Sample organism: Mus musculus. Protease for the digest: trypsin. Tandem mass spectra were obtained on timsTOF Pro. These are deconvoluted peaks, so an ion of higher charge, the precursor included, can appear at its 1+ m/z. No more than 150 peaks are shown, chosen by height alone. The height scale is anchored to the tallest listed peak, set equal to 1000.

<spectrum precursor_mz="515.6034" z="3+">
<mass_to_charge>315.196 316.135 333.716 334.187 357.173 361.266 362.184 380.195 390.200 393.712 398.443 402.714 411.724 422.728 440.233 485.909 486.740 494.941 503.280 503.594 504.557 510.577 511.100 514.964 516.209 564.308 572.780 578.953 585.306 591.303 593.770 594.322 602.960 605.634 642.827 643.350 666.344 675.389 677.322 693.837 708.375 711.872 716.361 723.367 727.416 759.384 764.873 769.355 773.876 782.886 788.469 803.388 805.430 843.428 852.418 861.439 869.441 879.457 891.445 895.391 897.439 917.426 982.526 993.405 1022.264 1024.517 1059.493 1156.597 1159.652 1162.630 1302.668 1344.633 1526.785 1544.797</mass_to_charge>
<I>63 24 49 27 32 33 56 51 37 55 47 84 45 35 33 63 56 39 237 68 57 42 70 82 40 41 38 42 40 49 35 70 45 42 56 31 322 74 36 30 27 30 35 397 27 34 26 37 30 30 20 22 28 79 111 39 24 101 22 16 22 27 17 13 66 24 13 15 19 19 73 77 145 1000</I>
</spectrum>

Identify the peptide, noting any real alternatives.
ELHK[+86.0368]VEGYIQDK (90%)

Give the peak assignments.
390.200 [y3] | 503.280 [y4] | 666.344 [y5] | 723.367 [y6] | 362.184 [y6 2+] | 852.418 [y7] | 1302.668 [y10] | 708.375 [y11 2+] | 380.195 [b3] | 594.322 [b4] | 411.724 [b6 2+] | 879.457 [b7] | 440.233 [b7 2+] | 642.827 [y10-H2O 2+] | 675.389 [b5-H2O] | 402.714 [b6-H2O 2+] | 861.439 [b7-H2O] | 1024.517 [b8-H2O] | 1544.797 [precursor]

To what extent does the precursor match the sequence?
The computed m/z is 515.6034; the error is therefore +0.1 ppm.